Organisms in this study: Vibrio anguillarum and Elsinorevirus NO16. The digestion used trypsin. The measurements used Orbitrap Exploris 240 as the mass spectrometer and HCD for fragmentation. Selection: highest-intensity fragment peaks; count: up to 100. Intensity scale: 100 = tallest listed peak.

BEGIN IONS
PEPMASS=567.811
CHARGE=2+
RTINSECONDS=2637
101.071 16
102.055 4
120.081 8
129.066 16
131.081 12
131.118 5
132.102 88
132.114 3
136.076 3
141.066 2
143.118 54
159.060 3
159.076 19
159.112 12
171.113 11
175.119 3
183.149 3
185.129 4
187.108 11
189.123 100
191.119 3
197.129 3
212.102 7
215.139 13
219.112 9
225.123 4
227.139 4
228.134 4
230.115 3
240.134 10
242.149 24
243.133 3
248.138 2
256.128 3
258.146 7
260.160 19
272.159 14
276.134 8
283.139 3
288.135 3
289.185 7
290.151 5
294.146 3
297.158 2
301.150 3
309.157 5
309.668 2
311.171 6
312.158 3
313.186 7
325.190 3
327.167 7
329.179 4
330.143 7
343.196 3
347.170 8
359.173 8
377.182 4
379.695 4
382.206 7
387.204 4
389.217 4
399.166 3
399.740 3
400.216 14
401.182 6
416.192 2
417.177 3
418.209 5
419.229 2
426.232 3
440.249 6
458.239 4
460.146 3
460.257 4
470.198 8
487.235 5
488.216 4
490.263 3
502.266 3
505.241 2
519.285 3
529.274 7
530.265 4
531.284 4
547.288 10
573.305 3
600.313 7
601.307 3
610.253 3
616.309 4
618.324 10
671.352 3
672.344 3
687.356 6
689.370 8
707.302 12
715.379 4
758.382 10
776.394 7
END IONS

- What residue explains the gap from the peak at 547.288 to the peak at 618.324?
  Delta = 71.036; match: alanine (A) (residue mass 71.037).

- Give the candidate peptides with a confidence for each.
  1. SALQFAASVAGL - 99%

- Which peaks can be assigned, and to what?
  101.07 Q immonium; 120.08 F immonium; 129.07 internal AG; 131.08 a(2); 132.10 y(1); 141.07 b(2)-H2O; 159.08 b(2); 159.11 internal SV-CO; 171.11 y(2)-H2O; 185.13 internal AL; 187.11 internal SV; 189.12 y(2); 191.12 internal FA-CO; 212.10 internal AAS-H2O; 219.11 internal FA; 228.13 internal VAG; 230.12 internal AAS; 240.13 internal ASV-H2O; 242.15 y(3)-H2O; 248.14 internal QF-CO; 258.15 internal ASV; 260.16 y(3); 272.16 b(3); 276.13 internal QF; 290.15 internal FAA; 313.19 internal ALQ; 329.18 internal AASV; 347.17 internal QFA; 377.18 internal FAAS; 382.21 b(4)-H2O; 389.22 internal LQF; 400.22 b(4); 418.21 internal QFAA; 460.26 internal ALQF; 529.27 b(5)-H2O; 530.27 b(5)-NH3; 547.29 b(5); 600.31 b(6)-H2O; 618.32 b(6); 671.35 b(7)-H2O; 758.38 b(8)-H2O; 776.39 b(8)